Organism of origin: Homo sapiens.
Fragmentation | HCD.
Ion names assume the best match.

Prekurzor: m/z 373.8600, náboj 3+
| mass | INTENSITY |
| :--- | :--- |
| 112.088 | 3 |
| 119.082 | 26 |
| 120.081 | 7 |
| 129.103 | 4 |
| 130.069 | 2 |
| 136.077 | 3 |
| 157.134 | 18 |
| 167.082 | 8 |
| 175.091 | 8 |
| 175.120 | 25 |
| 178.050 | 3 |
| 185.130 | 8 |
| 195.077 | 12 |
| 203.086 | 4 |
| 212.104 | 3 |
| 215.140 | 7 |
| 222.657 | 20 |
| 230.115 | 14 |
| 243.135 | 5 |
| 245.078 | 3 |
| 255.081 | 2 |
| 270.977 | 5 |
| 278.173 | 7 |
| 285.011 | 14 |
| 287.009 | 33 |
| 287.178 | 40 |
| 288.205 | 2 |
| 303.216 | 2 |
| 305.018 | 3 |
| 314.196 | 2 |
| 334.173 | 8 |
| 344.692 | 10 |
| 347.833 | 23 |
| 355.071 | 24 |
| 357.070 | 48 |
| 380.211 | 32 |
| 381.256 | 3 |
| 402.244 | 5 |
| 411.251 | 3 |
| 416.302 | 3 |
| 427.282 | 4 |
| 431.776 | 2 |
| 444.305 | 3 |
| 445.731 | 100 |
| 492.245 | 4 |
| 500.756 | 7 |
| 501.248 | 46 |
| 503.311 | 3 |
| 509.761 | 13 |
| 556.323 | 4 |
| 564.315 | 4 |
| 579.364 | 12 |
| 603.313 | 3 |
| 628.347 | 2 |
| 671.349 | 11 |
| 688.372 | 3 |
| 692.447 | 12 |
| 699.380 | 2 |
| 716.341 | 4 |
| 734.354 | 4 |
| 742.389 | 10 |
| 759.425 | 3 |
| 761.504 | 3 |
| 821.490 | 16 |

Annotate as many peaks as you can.
- y7++, 445.73
- y8-NH3++, 501.25
- y4++, 287.18
- y6++, 380.21
- y1, 175.12
- y3++, 222.66
- b2, 230.12
- y8++, 509.76
- y5-NH3, 671.35
- y5++, 344.69
- y6-NH3, 742.39
- internal MA-CO, 175.09
- y4-H2O++, 278.17
- internal EL-CO, 215.14
- y8-H2O++, 500.76
- internal EL, 243.14
- y3-NH3, 427.28
- y4-NH3, 556.32
- internal MA, 203.09
- b2-H2O, 212.10
- immonium R-NH3, 112.09
- y3, 444.31
- y5, 688.37
- internal DE, 245.08
- y2-NH3, 314.20

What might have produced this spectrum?
TQMADELRR (confidence 0.99)

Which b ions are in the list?
b2.

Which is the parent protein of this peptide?
N-alpha-acetyltransferase 10 (NAA10, P41227), residues 152 to 160.

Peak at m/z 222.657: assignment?
m/z 222.657 corresponds to y3++, i.e. the last 3 residues (LRR), charge 2+.